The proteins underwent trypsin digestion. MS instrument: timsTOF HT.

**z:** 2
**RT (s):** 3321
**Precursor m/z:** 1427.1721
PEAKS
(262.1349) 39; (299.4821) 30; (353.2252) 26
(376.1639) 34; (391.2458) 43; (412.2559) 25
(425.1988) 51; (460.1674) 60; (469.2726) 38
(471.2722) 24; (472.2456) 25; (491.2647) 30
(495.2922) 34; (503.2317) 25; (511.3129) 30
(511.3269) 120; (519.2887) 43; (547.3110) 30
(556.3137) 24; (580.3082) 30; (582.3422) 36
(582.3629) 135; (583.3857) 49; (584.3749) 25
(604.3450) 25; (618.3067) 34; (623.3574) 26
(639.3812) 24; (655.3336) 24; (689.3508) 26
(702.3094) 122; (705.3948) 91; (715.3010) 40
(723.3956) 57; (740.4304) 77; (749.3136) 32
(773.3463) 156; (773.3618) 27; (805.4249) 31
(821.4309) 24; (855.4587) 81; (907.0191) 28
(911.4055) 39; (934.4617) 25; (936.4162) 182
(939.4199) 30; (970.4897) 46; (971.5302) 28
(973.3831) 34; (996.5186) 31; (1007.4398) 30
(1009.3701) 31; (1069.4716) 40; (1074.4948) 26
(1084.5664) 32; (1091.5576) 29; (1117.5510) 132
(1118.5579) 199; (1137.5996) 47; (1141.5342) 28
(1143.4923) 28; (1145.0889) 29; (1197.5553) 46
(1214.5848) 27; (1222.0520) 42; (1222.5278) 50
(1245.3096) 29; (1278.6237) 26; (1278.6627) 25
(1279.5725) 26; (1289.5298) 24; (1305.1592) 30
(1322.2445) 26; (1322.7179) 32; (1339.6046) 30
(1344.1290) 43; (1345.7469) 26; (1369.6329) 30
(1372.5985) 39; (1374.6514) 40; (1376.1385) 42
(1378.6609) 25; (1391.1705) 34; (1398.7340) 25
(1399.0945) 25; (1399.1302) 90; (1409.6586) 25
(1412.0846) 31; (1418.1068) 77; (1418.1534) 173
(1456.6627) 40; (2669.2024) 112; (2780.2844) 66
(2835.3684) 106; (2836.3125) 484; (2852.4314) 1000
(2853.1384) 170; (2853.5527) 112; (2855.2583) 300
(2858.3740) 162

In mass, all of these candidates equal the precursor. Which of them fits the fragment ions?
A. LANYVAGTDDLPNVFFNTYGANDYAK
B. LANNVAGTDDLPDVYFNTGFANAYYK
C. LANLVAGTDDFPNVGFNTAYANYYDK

LANLVAGTDDFPNVGFNTAYANYYDK, option C.

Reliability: 0.99
Labelled peaks:
262.13: y2
425.20: y3
702.31: y5
773.35: y6
936.42: y7
1007.44: y8
1222.53: y10
1369.63: y11
2669.20: y24
412.26: b4
511.33: b5
582.36: b6
639.38: b7
740.43: b8
855.46: b9
970.49: b10
1117.55: b11
1214.58: b12
723.40: b8-NH3
1197.56: b12-NH3
1418.15: p-H2O²⁺